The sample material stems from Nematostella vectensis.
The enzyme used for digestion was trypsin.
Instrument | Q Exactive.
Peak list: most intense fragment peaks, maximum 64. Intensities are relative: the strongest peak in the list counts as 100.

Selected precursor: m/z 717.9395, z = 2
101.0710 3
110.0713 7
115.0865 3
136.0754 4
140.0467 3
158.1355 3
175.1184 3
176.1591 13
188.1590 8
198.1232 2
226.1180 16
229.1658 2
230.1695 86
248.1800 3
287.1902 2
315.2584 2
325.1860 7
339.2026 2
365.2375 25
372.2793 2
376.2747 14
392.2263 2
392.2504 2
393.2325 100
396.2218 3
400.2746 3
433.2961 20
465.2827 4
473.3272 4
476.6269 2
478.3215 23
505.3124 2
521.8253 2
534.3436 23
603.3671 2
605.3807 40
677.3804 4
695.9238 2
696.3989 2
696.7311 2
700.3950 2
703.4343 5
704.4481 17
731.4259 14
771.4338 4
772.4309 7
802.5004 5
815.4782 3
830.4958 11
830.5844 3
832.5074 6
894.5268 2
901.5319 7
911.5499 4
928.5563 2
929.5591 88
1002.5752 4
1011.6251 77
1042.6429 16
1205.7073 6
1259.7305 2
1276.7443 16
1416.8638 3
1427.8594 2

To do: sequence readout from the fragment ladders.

Precursor (2+) at m/z 717.9395: neutral mass 1433.864 Da.

y series read C-terminus first; origin at water plus a proton (19.018):
y1 376.2747: +357.2569 = K(+229.16)
y2 433.2961: +57.0214 = G
y3 534.3436: +101.0475 = T
y4 605.3807: +71.0371 = A
y5 704.4481: +99.0674 = V
y6 832.5074: +128.0593 = Q
y7 929.5591: +97.0517 = P
y8 1042.6429: +113.0838 = L/I
Remaining mass between the last y ion and MH+: 392.23 = Y with the terminal +229.16

b series from the N-terminal end, starting value H+ (1.007):
b1 393.2325: +392.2252 = Y with the terminal +229.16
b3 603.3671: +210.1346 = a gap that could be L/I + P
b4 731.4259: +128.0588 = Q
b5 830.4958: +99.0699 = V
b6 901.5319: +71.0361 = A
b7 1002.5752: +101.0433 = T
Step from the last b ion to MH+ less water: 414.29 = a gap that could be G + K(+229.16)

The matching peptide is (+229.16)-YLPQVATGK(+229.16); 1433.865 Da is its calculated mass. These steps cannot tell L from I.

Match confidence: 0.99
Ion assignments: 393.23 (b1), 929.56 (y7), 230.17 (tag ion), 605.38 (y4), 365.24 (a1), 534.34 (y3), 478.32 (a2), 433.30 (y2), 704.45 (y5), 226.12 (int PQ), 1042.64 (y8), 376.27 (y1), 731.43 (b4), 830.50 (b5), 325.19 (int PQV), 901.53 (b6), 832.51 (y6), 802.50 (a5), 703.43 (a4), 465.28 (y7++), 911.55 (y7-H2O), 136.08 (immonium Y), 1002.58 (b7), 815.48 (y6-NH3), 396.22 (int PQVA), 101.07 (immonium Q), 198.12 (int PQ-CO), 521.83 (y8++), 339.20 (int LPQ), 603.37 (b3)